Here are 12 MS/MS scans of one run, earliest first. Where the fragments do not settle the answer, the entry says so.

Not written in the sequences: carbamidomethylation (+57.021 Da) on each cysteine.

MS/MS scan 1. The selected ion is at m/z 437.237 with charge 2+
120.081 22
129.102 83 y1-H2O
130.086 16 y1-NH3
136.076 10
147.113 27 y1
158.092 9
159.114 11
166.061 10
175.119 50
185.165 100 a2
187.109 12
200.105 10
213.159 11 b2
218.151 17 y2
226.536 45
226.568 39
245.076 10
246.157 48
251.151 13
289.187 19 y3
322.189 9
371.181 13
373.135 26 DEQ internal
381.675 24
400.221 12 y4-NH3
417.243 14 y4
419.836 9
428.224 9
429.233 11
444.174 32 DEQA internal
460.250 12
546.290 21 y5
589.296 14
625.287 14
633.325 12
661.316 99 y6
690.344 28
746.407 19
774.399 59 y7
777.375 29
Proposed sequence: VLDEQAAK
Probability correct: 99%
Next best: nothing close
Formula: C37H64N10O14

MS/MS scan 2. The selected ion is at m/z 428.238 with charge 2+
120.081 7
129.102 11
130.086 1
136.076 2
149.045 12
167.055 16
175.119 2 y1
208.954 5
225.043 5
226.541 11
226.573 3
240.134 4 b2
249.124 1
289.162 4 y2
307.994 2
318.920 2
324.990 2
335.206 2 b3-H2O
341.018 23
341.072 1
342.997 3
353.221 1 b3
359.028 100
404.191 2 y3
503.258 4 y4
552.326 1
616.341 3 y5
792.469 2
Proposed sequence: (pyro)-QKIVDNR
Probability correct: 90%
Next best: nothing close
Formula: C36H62N12O12

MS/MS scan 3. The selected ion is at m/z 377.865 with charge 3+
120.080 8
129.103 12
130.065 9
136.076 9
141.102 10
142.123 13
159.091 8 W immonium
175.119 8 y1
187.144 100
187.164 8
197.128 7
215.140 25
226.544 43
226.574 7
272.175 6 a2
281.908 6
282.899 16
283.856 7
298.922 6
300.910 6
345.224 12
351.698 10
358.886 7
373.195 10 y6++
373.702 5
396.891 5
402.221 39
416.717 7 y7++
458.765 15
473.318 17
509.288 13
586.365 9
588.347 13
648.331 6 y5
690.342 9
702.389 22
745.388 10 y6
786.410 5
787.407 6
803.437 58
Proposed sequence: IWSPEDTKR
Probability correct: 90%
Next best: nothing close
Formula: C50H78N14O16

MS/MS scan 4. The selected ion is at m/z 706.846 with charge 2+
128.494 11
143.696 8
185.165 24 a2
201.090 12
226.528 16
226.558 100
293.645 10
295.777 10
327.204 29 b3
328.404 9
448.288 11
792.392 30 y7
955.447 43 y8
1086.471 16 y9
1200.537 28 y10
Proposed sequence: IVNMYGTTETQR
Probability correct: 90%
Next best: nothing close
Formula: C59H97N17O21S

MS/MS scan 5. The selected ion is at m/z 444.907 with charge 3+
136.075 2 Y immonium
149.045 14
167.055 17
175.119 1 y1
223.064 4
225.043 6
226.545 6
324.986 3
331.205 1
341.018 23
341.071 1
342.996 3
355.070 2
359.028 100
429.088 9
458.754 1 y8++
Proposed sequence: VYGPHASVLYAR
Probability correct: 60%
Next best: nothing close

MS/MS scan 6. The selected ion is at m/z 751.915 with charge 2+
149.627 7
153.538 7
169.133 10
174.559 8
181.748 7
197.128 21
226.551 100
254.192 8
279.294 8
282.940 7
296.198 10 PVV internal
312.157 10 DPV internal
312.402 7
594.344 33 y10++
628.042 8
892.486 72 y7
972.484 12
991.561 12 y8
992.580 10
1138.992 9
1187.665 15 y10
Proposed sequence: ISDPVVPYRETVK
Probability correct: 90%
Next best: nothing close
Formula: C68H111N17O21

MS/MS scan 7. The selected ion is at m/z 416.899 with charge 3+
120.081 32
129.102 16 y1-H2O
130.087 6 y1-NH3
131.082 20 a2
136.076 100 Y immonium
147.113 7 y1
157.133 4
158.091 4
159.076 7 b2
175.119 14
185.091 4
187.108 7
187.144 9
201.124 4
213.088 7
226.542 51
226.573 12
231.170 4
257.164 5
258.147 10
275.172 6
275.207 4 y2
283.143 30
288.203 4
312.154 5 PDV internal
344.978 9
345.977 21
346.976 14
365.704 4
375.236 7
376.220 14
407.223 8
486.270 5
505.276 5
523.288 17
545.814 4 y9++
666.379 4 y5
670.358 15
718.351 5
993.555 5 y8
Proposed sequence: SAPDVIEYVKK
Probability correct: 99%
Next best: nothing close
Formula: C57H93N13O18

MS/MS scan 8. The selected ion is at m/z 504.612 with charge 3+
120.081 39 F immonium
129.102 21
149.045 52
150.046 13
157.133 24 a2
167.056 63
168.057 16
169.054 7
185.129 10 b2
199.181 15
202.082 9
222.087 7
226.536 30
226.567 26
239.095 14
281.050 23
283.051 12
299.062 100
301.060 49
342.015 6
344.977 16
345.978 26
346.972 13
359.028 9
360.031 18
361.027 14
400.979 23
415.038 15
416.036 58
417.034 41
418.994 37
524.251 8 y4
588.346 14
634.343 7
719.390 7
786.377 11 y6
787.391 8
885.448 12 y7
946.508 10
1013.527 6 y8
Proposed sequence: ALSNLKVYVDSFR
Probability correct: 90%
Next best: nothing close
Formula: C69H110N18O20

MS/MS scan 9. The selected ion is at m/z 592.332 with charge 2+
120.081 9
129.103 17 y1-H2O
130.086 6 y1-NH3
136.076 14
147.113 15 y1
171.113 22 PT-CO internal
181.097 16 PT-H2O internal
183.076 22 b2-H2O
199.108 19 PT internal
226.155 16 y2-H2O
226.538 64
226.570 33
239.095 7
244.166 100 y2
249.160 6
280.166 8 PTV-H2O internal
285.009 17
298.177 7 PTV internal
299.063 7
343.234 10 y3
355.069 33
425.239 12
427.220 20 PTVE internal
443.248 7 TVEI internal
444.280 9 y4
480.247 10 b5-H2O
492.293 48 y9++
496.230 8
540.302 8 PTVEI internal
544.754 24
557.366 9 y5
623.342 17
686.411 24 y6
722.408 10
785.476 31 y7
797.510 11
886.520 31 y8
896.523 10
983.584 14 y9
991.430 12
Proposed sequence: (ac)-SAPTVEITVPK
Probability correct: 99%
Next best: nothing close
Formula: C53H90N12O18

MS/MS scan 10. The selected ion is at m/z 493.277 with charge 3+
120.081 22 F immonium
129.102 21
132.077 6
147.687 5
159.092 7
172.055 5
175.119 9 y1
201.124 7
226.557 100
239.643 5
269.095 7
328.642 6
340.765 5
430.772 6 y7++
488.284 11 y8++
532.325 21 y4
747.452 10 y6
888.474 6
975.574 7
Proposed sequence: NQFLDLSKPLFR
Probability correct: 90%
Next best: nothing close
Formula: C69H108N18O18

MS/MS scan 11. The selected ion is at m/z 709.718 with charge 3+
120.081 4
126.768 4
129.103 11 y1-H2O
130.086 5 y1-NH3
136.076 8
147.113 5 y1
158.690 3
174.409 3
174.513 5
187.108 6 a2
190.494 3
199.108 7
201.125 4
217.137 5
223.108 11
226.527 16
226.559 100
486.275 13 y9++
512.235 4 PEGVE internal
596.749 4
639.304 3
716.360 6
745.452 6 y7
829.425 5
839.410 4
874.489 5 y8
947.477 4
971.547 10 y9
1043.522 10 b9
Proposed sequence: DVLKTEELDIPEGVEVTIK
Probability correct: 45%
Next best: DVIKTEELDIPEGVEVTIK (confidence 45%)
The I/L forms fit the peaks equally well.

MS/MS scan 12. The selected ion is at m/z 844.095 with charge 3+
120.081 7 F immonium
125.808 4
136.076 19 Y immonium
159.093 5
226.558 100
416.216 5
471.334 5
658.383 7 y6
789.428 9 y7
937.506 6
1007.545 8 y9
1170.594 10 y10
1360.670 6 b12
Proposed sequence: YPEFGVPLTNLEYAFMAEILGR
Probability correct: 60%
Next best: nothing close

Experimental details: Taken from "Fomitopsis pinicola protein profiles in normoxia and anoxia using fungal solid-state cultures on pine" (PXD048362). Organism of origin: Fomitopsis pinicola. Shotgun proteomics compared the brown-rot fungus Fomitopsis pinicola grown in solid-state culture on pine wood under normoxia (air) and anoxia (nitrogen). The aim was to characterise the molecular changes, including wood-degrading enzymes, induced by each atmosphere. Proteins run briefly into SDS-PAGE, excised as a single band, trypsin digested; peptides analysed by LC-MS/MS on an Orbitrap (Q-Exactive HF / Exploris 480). The sample was digested using trypsin. Acquired on Orbitrap Exploris 480.